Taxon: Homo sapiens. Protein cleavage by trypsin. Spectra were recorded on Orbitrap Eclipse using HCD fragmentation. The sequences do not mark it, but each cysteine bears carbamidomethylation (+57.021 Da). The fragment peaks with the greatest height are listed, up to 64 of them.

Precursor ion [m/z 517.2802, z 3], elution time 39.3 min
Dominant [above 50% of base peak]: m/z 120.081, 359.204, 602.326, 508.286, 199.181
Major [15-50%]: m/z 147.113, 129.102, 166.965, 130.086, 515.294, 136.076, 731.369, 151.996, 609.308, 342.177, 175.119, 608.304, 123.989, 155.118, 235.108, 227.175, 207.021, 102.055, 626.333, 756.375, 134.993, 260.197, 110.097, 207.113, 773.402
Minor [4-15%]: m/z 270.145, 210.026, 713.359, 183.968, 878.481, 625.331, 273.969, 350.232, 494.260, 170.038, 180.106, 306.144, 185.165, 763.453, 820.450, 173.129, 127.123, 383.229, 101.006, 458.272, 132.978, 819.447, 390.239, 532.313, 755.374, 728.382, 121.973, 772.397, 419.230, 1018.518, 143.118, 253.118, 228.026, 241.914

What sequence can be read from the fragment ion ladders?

Precursor: m/z 517.2802; charge: 3+; neutral mass: 1548.819 Da.

y series, C-terminal end first, starting from the mass of water plus a proton (19.018):
y1 175.119: +156.101 = R
y3 359.204: +184.085 = a gap (could be P + S, in either order)
y4 458.272: +99.068 = V
y5 515.294: +57.022 = G
y6 602.326: +87.032 = S
y7 731.369: +129.043 = a mass that would fit E
y(n) 1018.518: +287.149 = a gap (could be M + R, in either order)
The last y ion falls 531.31 short of MH+, which corresponds to a gap, not read here

The b ladder begins at 1.007 (a proton) and is read from the N-terminus:
b2 227.175: +226.168 = a mass that would fit L/I + L/I
b3 390.239: +163.064 = Y
b5 532.313: +142.074 = a mass that would fit A + A

Putting the steps together: [226.168 Da]Y[142.074 Da][287.149 Da][129.043 Da]SGV[184.085 Da]R. This is not a full sequence.

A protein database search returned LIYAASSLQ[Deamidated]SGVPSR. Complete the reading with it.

226.168 = LI (calculated 226.168)
142.074 = AA (calculated 142.074)
287.149 = SSL (calculated 287.148)
129.043 = Q[Deamidated] (calculated 129.043)
184.085 = PS (calculated 184.085)
The peptide's calculated mass is 1548.815 Da.

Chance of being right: 99%
Fragment annotation: {"y1": 175.119, "y3": 359.204, "y3++": 180.106, "y4": 458.272, "y5": 515.294, "y6": 602.326, "y7": 731.369, "y10": 1018.518, "b2": 227.175, "b3": 390.239, "b5": 532.313, "y3-NH3": 342.177, "y7-H2O": 713.359, "a2": 199.181, "internal YAA": 306.144, "internal IYAA": 419.230, "imm(Y)": 136.076}